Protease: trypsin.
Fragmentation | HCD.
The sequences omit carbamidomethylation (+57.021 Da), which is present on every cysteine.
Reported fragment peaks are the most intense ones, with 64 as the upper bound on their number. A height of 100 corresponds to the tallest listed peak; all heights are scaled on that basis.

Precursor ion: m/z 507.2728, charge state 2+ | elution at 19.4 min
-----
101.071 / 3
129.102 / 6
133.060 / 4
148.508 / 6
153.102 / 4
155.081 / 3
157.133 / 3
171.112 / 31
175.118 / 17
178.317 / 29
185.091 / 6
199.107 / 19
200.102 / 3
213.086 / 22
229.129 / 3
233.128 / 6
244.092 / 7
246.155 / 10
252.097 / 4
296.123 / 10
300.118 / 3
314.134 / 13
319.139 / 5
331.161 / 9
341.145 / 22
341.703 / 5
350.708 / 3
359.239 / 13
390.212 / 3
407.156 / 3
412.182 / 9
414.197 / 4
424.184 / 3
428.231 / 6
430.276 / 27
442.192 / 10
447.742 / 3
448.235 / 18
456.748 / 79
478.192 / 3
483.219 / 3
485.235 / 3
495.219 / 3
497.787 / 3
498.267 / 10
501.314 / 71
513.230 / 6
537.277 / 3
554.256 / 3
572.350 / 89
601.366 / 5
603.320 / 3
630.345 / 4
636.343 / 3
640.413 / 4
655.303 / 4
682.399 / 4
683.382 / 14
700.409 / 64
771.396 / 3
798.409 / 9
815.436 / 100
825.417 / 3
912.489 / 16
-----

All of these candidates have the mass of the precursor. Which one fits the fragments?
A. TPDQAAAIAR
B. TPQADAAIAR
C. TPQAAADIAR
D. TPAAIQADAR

Candidate A, TPDQAAAIAR. The b and y ion matches total 16 for A, 11 for B, 8 for C and 6 for D.

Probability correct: 99%
Assigned peaks:
* 101.071 = Imm-Q
* 171.112 = a2+
* 175.118 = y1+
* 185.091 = internal-PD-CO
* 199.107 = b2+
* 200.102 = internal-QA
* 213.086 = internal-PD
* 229.129 = y2-NH3+
* 244.092 = internal-DQ
* 246.155 = y2+
* 296.123 = b3-H2O+
* 314.134 = b3+
* 341.145 = internal-PDQ
* 350.708 = y7++
* 359.239 = y3+
* 412.182 = internal-PDQA
* 414.197 = a4+
* 424.184 = b4-H2O+
* 430.276 = y4+
* 442.192 = b4+
* 447.742 = y9-H2O++
* 448.235 = y9-NH3++
* 456.748 = y9++
* 483.219 = internal-PDQAA
* 485.235 = a5+
* 495.219 = b5-H2O+
* 498.267 = p-H2O++
* 501.314 = y5+
* 513.230 = b5+
* 554.256 = internal-PDQAAA
* 572.350 = y6+
* 655.303 = b7+
* 683.382 = y7-NH3+
* 700.409 = y7+
* 798.409 = y8-NH3+
* 815.436 = y8+
* 912.489 = y9+